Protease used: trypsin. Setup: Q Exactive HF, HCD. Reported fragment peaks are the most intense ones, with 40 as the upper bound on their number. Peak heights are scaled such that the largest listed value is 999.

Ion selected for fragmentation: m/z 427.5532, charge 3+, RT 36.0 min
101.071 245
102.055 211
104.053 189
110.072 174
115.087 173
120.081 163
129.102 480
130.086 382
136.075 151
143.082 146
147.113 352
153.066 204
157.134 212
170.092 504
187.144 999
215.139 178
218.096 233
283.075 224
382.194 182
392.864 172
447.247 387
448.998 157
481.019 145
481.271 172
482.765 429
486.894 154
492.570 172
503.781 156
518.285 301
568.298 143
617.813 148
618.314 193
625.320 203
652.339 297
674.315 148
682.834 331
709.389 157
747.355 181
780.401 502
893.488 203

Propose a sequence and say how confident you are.
1) NMAALQERYGK, probability 0.99

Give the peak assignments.
147.113 -> y1; 652.339 -> y5; 780.401 -> y6; 893.488 -> y7; 447.247 -> y7^2; 482.765 -> y8^2; 518.285 -> y9^2; 129.102 -> y1-H2O; 130.086 -> y1-NH3; 382.194 -> y6-NH3^2; 218.096 -> a2; 101.071 -> immonium Q; 102.055 -> immonium E; 104.053 -> immonium M; 136.075 -> immonium Y

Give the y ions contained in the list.
y1, y5, y6, y7, y8 and y9.

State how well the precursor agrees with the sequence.
The error is +2.7 ppm, given a calculated m/z of 427.5520.

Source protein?
GRIP1-associated protein 1 (Gripap1, Q8VD04), residues 146 to 156.